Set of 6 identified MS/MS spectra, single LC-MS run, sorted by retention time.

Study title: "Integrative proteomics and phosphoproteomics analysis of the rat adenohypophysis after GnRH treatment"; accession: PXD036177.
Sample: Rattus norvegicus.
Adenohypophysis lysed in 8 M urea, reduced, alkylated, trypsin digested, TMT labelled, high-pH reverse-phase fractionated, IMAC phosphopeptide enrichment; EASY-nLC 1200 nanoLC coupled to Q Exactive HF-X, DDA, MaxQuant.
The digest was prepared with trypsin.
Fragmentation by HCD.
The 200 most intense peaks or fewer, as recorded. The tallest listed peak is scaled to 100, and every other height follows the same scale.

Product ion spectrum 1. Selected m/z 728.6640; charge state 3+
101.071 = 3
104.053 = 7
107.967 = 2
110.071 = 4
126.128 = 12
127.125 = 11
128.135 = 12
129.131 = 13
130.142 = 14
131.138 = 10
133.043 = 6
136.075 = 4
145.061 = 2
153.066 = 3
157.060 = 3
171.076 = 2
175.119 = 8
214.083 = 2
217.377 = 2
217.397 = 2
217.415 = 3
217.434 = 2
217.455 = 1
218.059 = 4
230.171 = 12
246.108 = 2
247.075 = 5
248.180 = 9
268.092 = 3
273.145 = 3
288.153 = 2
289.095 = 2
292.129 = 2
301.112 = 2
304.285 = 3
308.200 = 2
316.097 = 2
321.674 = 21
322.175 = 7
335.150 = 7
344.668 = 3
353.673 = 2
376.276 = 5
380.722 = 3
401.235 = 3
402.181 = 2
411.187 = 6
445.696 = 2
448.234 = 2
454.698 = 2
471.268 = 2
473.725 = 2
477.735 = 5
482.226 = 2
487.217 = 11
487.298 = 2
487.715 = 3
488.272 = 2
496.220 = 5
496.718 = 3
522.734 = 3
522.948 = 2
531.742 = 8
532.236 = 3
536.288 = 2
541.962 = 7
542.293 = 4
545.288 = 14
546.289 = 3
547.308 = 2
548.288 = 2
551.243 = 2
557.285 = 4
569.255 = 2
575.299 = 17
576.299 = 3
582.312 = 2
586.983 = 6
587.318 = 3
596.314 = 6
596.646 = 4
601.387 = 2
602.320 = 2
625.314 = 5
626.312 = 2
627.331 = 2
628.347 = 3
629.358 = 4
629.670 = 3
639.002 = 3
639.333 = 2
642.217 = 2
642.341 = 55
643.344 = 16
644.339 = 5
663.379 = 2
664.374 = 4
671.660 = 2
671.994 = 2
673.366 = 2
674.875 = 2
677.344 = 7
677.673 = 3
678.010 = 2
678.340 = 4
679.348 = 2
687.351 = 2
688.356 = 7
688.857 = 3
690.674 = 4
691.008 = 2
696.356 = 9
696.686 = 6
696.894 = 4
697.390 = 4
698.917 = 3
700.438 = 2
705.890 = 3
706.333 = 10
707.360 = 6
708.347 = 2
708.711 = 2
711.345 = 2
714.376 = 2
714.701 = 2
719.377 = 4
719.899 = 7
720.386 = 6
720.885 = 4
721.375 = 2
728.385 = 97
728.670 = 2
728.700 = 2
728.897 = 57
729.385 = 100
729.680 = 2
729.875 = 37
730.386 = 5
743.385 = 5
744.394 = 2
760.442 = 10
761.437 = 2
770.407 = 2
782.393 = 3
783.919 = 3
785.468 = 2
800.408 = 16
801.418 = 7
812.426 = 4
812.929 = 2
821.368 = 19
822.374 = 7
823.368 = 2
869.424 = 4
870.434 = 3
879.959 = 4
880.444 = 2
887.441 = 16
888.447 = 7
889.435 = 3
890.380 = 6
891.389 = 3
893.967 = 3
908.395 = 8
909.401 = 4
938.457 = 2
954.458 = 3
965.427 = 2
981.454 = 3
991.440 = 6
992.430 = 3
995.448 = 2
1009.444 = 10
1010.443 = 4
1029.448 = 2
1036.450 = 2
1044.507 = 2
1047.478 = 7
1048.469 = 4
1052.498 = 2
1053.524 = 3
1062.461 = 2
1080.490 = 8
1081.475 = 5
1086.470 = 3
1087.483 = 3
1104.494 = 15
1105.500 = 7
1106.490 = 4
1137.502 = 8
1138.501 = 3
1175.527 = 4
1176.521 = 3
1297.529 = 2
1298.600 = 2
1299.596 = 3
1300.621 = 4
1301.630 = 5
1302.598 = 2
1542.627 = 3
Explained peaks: 104.05: Imm-M | 126.13: reporter ion | 127.13: reporter ion | 128.14: reporter ion | 129.13: reporter ion | 130.14: reporter ion | 131.14: reporter ion | 133.04: Imm-C(cam) | 145.06: internal SG | 175.12: y1 | 218.06: internal GC[Carbamidomethyl] | 230.17: whole tag | 246.11: internal SGT | 247.08: internal MD | 273.15: y4++ | 289.10: internal AGC[Carbamidomethyl] | 321.67: y5++ | 322.18: y5++ isotope | 335.15: y2 | 401.24: b2 | 448.23: y3 | 488.27: b3 | 545.29: y4 | 546.29: y4 isotope | 547.31: a4 | 557.29: b4-H2O | 575.30: b4 | 576.30: b4 isotope | 625.31: y5-NH3 | 626.31: y5-NH3 isotope | 642.34: y5 | 643.34: y5 isotope | 678.34: a5 | 679.35: a5 isotope | 706.33: b5 | 743.39: y6 | 744.39: y6 isotope | 782.39: y7-H2O | 800.41: y7 | 801.42: y7 isotope | 821.37: b6 | 822.37: b6 isotope | 869.42: y8-H2O | 870.43: y8-H2O isotope | 887.44: y8 | 888.45: y8 isotope | 890.38: b7-H2O | 891.39: b7-H2O isotope | 908.40: b7 | 909.40: b7 isotope | 981.45: a8 | 991.44: b8-H2O | 992.43: b8-NH3 | 1009.44: b8 | 1010.44: b8 isotope | 1029.45: y9-H2O | 1047.48: y9 | 1062.46: b9-H2O | 1080.49: b9 | 1086.47: y10-H2O | 1087.48: y10-H2O isotope | 1104.49: y10 | 1105.50: y10 isotope | 1137.50: b10 | 1138.50: b10 isotope | 1175.53: y11 | 1176.52: y11 isotope | 1297.53: b11 | 1542.63: b14
Candidate: [TMT6plex]-GNSSMDSTAGC[Carbamidomethyl]SGTPPIC[Carbamidomethyl]R
P(correct): 99%
PTMs: a TMT 6/10/11-plex tag on the N-terminus, carbamidomethylation on C11 and carbamidomethylation on C18
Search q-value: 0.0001
Protein match: Neurofibromin (Nf1, P97526)
Species: Rattus norvegicus
Order taken from the database: G1-N2

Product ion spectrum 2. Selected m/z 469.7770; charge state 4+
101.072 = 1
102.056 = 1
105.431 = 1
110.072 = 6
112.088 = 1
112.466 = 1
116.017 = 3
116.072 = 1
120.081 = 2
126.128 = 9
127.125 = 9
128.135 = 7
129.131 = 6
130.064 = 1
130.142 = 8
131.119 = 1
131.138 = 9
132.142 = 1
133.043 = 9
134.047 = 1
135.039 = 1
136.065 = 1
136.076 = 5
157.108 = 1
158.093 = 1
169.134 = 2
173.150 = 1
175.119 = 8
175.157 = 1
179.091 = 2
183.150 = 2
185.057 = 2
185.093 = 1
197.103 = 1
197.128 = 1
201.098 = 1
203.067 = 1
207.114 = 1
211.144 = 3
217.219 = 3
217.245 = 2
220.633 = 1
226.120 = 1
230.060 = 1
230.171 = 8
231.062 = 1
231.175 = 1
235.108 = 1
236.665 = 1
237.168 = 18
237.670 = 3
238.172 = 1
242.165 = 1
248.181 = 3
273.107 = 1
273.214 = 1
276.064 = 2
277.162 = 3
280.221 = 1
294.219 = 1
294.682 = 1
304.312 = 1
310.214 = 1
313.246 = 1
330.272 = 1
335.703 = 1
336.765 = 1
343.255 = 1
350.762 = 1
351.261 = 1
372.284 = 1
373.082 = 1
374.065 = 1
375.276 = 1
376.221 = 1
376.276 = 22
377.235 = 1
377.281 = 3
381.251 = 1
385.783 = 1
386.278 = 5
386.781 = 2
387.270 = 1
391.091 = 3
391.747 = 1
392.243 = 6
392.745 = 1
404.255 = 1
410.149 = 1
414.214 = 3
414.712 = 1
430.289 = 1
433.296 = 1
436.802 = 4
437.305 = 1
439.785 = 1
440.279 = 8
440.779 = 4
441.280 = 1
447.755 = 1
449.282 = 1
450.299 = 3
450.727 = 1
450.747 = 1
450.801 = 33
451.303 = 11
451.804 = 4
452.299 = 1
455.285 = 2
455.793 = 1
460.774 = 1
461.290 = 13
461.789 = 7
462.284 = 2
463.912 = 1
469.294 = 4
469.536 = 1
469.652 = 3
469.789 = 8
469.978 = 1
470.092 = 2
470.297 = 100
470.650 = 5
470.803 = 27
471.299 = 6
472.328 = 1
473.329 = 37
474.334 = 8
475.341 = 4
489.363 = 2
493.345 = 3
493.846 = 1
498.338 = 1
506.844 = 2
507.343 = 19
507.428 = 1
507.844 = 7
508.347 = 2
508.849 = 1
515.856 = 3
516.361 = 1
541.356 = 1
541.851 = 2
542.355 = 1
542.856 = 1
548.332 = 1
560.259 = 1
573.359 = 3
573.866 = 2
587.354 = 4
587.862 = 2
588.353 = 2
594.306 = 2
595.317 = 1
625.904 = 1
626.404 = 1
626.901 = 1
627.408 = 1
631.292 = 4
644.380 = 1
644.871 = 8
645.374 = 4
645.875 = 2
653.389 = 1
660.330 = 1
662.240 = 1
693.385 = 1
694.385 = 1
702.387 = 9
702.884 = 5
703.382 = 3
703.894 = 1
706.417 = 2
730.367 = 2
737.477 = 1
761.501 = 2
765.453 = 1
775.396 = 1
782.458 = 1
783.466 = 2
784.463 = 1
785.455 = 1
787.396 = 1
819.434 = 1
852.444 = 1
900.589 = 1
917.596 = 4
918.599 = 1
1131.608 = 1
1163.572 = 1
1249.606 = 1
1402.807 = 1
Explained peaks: 102.06: Imm-E | 126.13: reporter ion | 127.13: reporter ion | 128.14: reporter ion | 129.13: reporter ion | 130.14: reporter ion | 131.14: reporter ion | 132.14: reporter ion isotope | 133.04: Imm-C(cam) | 134.05: Imm-C(cam) isotope | 203.07: internal DD-CO | 230.17: whole tag | 231.06: internal DD | 231.18: whole tag isotope | 237.17: y2++ | 237.67: y2++ isotope | 238.17: y2++ 2nd isotope | 276.06: internal C[Carbamidomethyl]D | 294.22: b1++ | 294.68: y3++ | 350.76: b2++ | 351.26: b2++ isotope | 376.28: y1 | 377.28: y1 isotope | 386.28: b3++ | 386.78: b3++ isotope | 391.09: internal C[Carbamidomethyl]DD | 450.80: b4++ | 451.30: b4++ isotope | 451.80: b4++ 2nd isotope | 473.33: y2 | 474.33: y2 isotope | 475.34: y2 2nd isotope | 498.34: b5-H2O++ | 507.34: b5++ | 507.84: b5++ isotope | 508.35: b5++ 2nd isotope | 508.85: b5++ 3rd isotope | 587.35: b6++ | 644.87: b7++ | 645.37: b7++ isotope | 645.88: b7++ 2nd isotope | 693.39: b8-H2O++ | 702.39: b8++ | 702.88: b8++ isotope | 703.38: b8++ 2nd isotope | 900.59: b4
Candidate: [TMT6plex]-K[TMT6plex]IAELC[Carbamidomethyl]DDPK[TMT6plex]
P(correct): 99%
PTMs: a TMT 6/10/11-plex tag on the N-terminus, a TMT 6/10/11-plex tag on K1, carbamidomethylation on C6 and a TMT 6/10/11-plex tag on K10
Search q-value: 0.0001
Protein match: Vinculin (Vcl, P85972)
Species: Rattus norvegicus
Order taken from the database: none

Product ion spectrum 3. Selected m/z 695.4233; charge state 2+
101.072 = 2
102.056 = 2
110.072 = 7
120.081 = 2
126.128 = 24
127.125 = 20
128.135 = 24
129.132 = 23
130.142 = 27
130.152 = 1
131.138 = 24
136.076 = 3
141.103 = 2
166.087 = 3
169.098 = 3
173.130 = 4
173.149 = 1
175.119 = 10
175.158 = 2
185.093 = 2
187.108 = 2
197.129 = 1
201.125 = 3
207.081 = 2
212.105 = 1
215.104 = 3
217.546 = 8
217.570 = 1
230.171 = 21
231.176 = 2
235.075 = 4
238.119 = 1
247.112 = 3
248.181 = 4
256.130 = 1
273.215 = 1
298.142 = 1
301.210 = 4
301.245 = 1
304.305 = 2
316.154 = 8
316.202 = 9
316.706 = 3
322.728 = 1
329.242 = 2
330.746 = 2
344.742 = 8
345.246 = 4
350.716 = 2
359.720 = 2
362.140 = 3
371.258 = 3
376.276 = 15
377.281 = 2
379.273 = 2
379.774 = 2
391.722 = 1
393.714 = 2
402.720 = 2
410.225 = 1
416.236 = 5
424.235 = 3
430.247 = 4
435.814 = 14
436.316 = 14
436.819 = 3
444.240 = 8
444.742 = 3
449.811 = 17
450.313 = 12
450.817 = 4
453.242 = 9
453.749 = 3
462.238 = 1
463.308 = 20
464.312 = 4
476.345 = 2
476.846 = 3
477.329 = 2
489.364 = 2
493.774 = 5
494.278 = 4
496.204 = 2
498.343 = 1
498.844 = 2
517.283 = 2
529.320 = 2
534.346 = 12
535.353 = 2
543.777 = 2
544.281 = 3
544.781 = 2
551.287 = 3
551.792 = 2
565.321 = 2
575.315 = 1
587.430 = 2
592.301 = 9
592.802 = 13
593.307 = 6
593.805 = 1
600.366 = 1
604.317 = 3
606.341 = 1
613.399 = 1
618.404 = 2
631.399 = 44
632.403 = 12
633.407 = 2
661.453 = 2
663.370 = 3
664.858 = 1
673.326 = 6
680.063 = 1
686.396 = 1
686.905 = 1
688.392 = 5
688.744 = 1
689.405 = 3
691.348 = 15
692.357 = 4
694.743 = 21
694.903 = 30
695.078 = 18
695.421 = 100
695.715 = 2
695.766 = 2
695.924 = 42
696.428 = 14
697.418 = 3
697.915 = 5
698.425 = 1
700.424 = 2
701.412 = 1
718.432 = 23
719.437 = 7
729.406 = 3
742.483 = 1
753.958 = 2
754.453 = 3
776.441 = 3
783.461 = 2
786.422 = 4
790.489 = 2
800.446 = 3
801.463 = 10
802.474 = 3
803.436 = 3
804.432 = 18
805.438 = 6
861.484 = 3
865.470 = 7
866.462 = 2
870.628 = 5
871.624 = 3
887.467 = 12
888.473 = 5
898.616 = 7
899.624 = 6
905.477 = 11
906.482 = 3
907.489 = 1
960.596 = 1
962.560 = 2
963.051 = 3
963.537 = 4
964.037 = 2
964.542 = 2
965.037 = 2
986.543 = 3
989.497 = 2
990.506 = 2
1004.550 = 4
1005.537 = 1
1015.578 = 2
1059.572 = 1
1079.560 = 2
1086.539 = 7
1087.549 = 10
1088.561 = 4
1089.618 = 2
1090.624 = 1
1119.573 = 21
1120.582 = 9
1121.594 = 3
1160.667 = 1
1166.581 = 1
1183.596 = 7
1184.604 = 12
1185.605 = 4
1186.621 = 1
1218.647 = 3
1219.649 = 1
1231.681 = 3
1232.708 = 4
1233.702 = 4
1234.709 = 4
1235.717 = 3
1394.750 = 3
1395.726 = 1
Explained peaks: 102.06: Imm-E | 126.13: reporter ion | 127.13: reporter ion | 128.14: reporter ion | 129.13: reporter ion | 130.14: reporter ion | 131.14: reporter ion | 230.17: whole tag | 231.18: whole tag isotope | 273.22: a1 | 301.21: b1 | 376.28: y1 | 377.28: y1 isotope | 430.25: b2 | 477.33: y2 | 529.32: b3 | 600.37: b4 | 661.45: y4 | 686.91: parent-NH3++ | 701.41: a5 | 729.41: b5 | 790.49: y5 | 800.45: b6 | 960.60: y7
Candidate: [TMT6plex]-AEVAEALTK[TMT6plex]
P(correct): 90%
PTMs: a TMT 6/10/11-plex tag on the N-terminus and a TMT 6/10/11-plex tag on K9
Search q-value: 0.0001
Protein match: Ciliary rootlet coiled-coil, rootletin (Crocc, A0A8I5ZN13)
Species: Rattus norvegicus
Order taken from the database: none
Looks chimeric with: [TMT6plex]-ADTSSLTVDVM[Oxidation]SPASK[TMT6plex], charge 3, m/z 695.04; its peaks: 416.24: b2 | 517.28: b3 | 604.32: b4 | 631.40: y4 | 691.35: b5 | 718.43: y5 | 865.47: y6 | 964.54: y7 | 1004.55: b8 | 1218.65: b10

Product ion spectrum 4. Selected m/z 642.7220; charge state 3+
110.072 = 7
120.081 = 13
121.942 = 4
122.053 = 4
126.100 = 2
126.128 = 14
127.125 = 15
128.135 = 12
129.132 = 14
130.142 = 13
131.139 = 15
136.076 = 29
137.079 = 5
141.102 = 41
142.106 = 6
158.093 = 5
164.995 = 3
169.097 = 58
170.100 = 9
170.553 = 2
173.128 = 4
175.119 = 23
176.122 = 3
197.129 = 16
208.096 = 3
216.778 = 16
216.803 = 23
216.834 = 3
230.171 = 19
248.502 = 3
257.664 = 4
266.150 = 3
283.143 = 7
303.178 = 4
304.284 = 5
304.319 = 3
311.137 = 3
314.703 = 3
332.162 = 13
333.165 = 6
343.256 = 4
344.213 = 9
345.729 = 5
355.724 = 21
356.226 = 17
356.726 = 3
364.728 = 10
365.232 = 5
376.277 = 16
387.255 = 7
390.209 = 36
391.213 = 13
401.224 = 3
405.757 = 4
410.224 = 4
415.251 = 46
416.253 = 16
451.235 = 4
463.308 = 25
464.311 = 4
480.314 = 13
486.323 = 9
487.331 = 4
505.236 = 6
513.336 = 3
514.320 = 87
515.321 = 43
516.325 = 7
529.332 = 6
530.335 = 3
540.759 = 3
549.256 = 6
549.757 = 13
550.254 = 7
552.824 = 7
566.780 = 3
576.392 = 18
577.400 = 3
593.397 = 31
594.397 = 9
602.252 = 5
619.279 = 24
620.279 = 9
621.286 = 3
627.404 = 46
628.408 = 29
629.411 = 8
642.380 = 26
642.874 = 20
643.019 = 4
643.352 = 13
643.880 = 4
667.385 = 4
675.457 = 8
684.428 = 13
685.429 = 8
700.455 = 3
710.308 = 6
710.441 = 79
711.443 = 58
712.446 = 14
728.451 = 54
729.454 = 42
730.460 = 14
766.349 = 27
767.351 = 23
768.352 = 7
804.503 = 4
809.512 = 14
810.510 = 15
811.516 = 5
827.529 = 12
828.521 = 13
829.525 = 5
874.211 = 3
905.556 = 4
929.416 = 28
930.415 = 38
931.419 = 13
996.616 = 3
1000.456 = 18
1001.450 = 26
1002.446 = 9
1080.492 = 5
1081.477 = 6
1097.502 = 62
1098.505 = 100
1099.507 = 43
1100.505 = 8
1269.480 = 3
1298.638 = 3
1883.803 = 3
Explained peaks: 110.07: Imm-H | 126.13: reporter ion | 127.13: reporter ion | 128.14: reporter ion | 129.13: reporter ion | 130.14: reporter ion | 131.14: reporter ion | 136.08: Imm-Y | 137.08: Imm-Y isotope | 230.17: whole tag | 343.26: b1 | 345.73: b4++ | 376.28: y1 | 463.31: y2 | 464.31: y2 isotope | 480.31: b2 | 552.82: b8-H2O++ | 576.39: y3 | 577.40: y3 isotope | 593.40: b3 | 594.40: b3 isotope | 667.39: y10++ | 675.46: y4 | 804.50: y5 | 905.56: y6
Candidate: [TMT6plex]-LHIPPAYTEVISK[TMT6plex]
P(correct): 90%
PTMs: a TMT 6/10/11-plex tag on the N-terminus and a TMT 6/10/11-plex tag on K13
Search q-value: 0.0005
Order taken from the database: P5-Y7
Looks chimeric with: [TMT6plex]-NAVITVPAYFNDSQR, charge 3, m/z 642.01; its peaks: 175.12: y1 | 303.18: y2 | 390.21: y3 | 415.25: b2 | 505.24: y4 | 514.32: b3 | 619.28: y5 | 627.40: b4 | 728.45: b5 | 766.35: y6 | 929.42: y7 | 1000.46: y8 | 1097.50: y9

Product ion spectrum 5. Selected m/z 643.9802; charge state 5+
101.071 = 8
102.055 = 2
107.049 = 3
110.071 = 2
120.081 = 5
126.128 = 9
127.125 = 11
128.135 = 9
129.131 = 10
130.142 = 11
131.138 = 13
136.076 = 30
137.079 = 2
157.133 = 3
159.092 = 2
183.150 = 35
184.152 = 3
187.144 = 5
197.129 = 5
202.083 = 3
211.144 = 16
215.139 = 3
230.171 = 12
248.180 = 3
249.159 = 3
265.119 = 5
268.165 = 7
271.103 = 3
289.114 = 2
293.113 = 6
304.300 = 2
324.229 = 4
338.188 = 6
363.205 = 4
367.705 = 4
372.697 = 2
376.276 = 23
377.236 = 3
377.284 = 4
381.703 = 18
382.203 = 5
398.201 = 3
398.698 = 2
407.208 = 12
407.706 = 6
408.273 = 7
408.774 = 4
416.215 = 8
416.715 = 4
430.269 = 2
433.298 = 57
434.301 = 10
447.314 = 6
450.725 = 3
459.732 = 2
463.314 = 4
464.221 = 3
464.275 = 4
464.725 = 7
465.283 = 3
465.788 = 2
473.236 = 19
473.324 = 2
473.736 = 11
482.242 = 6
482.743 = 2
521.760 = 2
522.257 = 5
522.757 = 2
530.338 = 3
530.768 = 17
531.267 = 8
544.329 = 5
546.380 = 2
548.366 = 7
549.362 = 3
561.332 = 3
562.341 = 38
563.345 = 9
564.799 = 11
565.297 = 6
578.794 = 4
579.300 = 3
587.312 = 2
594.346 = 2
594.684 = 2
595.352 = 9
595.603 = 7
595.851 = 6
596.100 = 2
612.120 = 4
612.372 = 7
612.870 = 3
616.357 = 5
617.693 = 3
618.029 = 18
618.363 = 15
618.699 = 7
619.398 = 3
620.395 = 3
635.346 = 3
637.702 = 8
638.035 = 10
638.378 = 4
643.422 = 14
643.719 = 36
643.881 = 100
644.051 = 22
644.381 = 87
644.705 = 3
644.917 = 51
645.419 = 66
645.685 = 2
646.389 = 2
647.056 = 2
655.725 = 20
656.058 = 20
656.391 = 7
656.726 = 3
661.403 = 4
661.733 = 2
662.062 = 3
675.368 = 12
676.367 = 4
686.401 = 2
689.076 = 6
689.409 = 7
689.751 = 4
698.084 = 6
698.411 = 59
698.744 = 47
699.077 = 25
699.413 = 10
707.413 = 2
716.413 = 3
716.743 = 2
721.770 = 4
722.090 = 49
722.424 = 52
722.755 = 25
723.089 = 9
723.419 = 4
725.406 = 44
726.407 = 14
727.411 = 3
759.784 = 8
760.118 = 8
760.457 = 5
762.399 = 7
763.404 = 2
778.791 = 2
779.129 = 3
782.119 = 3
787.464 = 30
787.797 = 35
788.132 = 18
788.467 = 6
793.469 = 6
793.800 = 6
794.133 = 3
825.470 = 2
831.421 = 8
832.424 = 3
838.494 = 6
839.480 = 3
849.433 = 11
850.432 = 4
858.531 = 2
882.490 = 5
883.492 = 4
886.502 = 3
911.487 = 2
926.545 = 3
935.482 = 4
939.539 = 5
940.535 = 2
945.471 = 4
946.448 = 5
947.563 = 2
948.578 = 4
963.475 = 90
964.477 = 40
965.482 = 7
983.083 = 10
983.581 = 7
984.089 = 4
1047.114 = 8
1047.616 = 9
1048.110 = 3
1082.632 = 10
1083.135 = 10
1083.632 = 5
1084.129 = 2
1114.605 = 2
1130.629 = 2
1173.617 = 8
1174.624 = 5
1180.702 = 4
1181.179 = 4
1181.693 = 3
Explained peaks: 101.07: Imm-Q | 102.06: Imm-E | 126.13: reporter ion | 127.13: reporter ion | 128.14: reporter ion | 129.13: reporter ion | 130.14: reporter ion | 131.14: reporter ion | 136.08: Imm-Y | 137.08: Imm-Y isotope | 187.14: internal LT-CO | 197.13: internal PV | 215.14: internal LT | 230.17: whole tag | 265.12: internal YE-CO | 293.11: internal YE | 363.21: y4++ | 376.28: y1 | 433.30: y2 | 434.30: y2 isotope | 544.33: y3-H2O | 562.34: y3 | 563.35: y3 isotope | 594.35: b12+++ | 594.68: b12+++ isotope | 618.03: b13+++ | 618.36: b13+++ isotope | 618.70: b13+++ 2nd isotope | 655.73: b14+++ | 656.06: b14+++ isotope | 656.39: b14+++ 2nd isotope | 656.73: b14+++ 3rd isotope | 698.41: b15+++ | 698.74: b15+++ isotope | 699.08: b15+++ 2nd isotope | 699.41: b15+++ 3rd isotope | 722.09: b16+++ | 722.42: b16+++ isotope | 722.76: b16+++ 2nd isotope | 723.09: b16+++ 3rd isotope | 725.41: y4 | 726.41: y4 isotope | 727.41: y4 2nd isotope | 759.78: b17+++ | 760.12: b17+++ isotope | 760.46: b17+++ 2nd isotope | 793.47: b18+++ | 793.80: b18+++ isotope | 794.13: b18+++ 2nd isotope | 838.49: y5 | 926.55: b13++ | 939.54: y6 | 940.54: y6 isotope | 983.08: b14++ | 983.58: b14++ isotope | 984.09: b14++ 2nd isotope | 1047.11: b15++ | 1047.62: b15++ isotope | 1048.11: b15++ 2nd isotope | 1082.63: b16++ | 1083.14: b16++ isotope | 1083.63: b16++ 2nd isotope | 1084.13: b16++ 3rd isotope | 1180.70: b18-H2O++ | 1181.18: b18-NH3++
Candidate: [TMT6plex]-TK[TMT6plex]PVTGNLRPEEALQALTIYEGK[TMT6plex]
P(correct): 90%
PTMs: a TMT 6/10/11-plex tag on the N-terminus, a TMT 6/10/11-plex tag on K2 and a TMT 6/10/11-plex tag on K23
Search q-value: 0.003
Order taken from the database: T1-E12

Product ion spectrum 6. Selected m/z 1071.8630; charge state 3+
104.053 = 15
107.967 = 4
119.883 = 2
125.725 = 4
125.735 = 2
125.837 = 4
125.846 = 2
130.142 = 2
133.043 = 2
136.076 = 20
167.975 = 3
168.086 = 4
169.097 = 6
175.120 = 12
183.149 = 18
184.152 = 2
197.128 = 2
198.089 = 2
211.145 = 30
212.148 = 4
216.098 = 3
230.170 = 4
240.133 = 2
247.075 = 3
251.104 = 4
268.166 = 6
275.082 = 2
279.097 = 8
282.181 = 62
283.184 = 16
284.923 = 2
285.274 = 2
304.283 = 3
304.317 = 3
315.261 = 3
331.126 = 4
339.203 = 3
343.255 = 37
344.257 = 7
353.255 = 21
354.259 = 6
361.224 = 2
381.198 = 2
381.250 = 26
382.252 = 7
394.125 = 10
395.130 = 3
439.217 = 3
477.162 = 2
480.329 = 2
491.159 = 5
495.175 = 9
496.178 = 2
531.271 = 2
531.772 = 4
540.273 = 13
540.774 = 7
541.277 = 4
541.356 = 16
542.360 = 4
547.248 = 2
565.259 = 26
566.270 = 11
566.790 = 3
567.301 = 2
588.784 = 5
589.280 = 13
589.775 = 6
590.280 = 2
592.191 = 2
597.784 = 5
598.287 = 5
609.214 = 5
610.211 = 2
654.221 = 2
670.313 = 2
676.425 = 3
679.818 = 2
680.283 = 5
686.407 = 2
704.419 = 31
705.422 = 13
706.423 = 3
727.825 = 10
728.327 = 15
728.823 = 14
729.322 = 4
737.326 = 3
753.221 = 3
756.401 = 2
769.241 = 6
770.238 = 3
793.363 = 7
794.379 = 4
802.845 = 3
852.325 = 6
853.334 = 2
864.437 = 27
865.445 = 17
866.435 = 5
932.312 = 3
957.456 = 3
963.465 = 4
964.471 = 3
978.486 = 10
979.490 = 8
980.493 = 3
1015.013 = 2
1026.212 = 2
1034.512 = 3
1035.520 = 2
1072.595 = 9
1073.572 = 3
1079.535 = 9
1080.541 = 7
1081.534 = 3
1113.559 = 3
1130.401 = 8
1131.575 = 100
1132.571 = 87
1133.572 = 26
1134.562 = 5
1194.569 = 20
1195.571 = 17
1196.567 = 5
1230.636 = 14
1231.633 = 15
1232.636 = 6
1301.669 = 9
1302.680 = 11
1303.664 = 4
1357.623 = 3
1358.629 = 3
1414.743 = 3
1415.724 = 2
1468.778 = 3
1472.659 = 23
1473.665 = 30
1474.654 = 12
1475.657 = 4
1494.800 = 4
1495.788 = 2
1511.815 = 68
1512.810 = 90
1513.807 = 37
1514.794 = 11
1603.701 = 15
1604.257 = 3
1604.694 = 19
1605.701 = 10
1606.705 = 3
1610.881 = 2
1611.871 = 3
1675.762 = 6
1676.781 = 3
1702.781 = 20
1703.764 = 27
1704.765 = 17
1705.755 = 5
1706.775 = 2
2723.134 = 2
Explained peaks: 104.05: Imm-M | 130.14: reporter ion | 133.04: Imm-C(cam) | 136.08: Imm-Y | 169.10: internal PA | 175.12: y1 | 183.15: internal PL-CO | 184.15: internal PL-CO isotope | 197.13: internal VP | 198.09: internal NT-H2O | 211.15: internal PL | 212.15: internal PL isotope | 216.10: internal NT | 230.17: whole tag | 247.08: internal DM | 251.10: internal DY-CO | 268.17: internal AVP | 275.08: internal C[Carbamidomethyl]N | 279.10: internal DY | 282.18: internal PLA | 283.18: internal PLA isotope | 315.26: a1 | 331.13: internal NTD | 339.20: internal AVPA | 343.26: b1 | 344.26: b1 isotope | 381.25: internal VPLA | 382.25: internal VPLA isotope | 394.13: internal DYD | 395.13: internal DYD isotope | 491.16: internal C[Carbamidomethyl]NTD | 495.18: internal TDYD | 496.18: internal TDYD isotope | 541.36: b3 | 542.36: b3 isotope | 547.25: y5-H2O | 565.26: y5 | 676.43: a4 | 680.28: y6 | 686.41: b4-H2O | 704.42: b4 | 705.42: b4 isotope | 706.42: b4 2nd isotope | 756.40: y15++ | 793.36: y7 | 864.44: b5 | 865.45: b5 isotope | 963.47: y9 | 964.47: y9 isotope | 978.49: b6 | 979.49: b6 isotope | 980.49: b6 2nd isotope | 1034.51: y10 | 1035.52: y10 isotope | 1079.54: b7 | 1080.54: b7 isotope | 1113.56: y11-H2O | 1131.58: y11 | 1132.57: y11 isotope | 1133.57: y11 2nd isotope | 1194.57: b8 | 1195.57: b8 isotope | 1196.57: b8 2nd isotope | 1230.64: y12 | 1231.63: y12 isotope | 1232.64: y12 2nd isotope | 1301.67: y13 | 1302.68: y13 isotope | 1357.62: b9 | 1358.63: b9 isotope | 1414.74: y14 | 1472.66: b10 | 1473.67: b10 isotope | 1494.80: y15-NH3 | 1511.82: y15 | 1512.81: y15 isotope | 1513.81: y15 2nd isotope | 1603.70: b11 | 1604.69: b11 isotope | 1605.70: b11 2nd isotope | 1606.71: b11 3rd isotope | 1610.88: y16 | 1611.87: y16 isotope | 1702.78: b12
Candidate: [TMT6plex]-LPTYC[Carbamidomethyl]NTDYDMVPLAVPAVALDSSTDR
P(correct): 99%
PTMs: a TMT 6/10/11-plex tag on the N-terminus and carbamidomethylation on C5
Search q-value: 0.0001
Order taken from the database: P2-T3, V19-A20, S23-D26